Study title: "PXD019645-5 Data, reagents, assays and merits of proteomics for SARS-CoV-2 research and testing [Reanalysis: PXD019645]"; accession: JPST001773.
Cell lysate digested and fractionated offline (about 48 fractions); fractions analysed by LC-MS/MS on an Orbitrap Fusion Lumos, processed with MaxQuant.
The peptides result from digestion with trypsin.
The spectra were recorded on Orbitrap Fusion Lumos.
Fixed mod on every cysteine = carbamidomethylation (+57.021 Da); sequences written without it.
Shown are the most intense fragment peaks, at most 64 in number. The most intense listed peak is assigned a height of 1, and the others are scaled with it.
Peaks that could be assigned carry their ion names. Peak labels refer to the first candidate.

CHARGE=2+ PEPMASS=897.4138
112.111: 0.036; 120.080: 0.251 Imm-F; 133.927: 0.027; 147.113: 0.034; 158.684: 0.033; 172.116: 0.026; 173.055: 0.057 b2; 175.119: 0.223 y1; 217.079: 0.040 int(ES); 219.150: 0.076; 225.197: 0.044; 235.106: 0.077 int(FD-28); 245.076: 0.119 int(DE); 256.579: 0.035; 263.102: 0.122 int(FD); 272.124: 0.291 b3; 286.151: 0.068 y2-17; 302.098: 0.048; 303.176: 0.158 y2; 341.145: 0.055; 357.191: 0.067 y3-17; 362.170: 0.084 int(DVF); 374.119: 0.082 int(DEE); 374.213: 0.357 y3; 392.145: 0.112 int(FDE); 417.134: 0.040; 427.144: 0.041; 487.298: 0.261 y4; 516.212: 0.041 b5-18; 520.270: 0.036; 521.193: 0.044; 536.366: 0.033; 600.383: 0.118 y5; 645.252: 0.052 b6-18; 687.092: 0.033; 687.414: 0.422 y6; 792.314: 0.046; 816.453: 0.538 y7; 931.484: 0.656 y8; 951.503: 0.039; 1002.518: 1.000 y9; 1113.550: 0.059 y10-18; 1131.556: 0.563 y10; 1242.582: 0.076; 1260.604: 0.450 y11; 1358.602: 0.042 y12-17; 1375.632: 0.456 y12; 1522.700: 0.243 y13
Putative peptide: GDVFDEEADESLLAQR (99%)
Formula: C75H116N20O31; Calculated mass: 1792.8115 Da; Precursor mass error: +0.8 ppm; Intensity explained: 90%; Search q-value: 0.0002